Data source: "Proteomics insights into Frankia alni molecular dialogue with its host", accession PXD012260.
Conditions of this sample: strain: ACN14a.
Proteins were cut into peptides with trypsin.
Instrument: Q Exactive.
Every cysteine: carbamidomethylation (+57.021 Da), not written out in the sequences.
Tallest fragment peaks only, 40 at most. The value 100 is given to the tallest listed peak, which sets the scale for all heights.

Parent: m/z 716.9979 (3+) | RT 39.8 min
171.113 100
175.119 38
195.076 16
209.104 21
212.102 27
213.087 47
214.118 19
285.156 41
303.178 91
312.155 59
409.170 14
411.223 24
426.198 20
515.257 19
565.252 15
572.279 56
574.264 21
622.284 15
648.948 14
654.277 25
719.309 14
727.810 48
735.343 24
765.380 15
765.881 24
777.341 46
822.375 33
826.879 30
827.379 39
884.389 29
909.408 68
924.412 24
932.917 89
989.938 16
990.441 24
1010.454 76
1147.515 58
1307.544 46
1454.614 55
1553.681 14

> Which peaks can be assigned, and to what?
175.119 y1; 303.178 y3; 515.257 y5; 572.279 y6; 735.343 y7; 822.375 y8; 909.408 y9; 1010.454 y10; 1147.515 y11; 574.264 y11 2+; 1307.544 y12; 654.277 y12 2+; 1454.614 y13; 727.810 y13 2+; 1553.681 y14; 777.341 y14 2+; 826.879 y15 2+; 884.389 y16 2+; 932.917 y17 2+; 622.284 y17 3+; 989.938 y18 2+; 171.113 b2; 285.156 b3; 565.252 y11-H2O 2+; 924.412 y17-NH3 2+; 212.102 internal NP; 213.087 internal PD; 214.118 internal VN; 312.155 internal PDV; 411.223 internal PDVV; 426.198 internal VNPD; 827.379 y15 2+ isotope; 990.441 y18 2+ isotope

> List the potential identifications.
AVNPDVVFCHTSSYGPDGAR, 0.99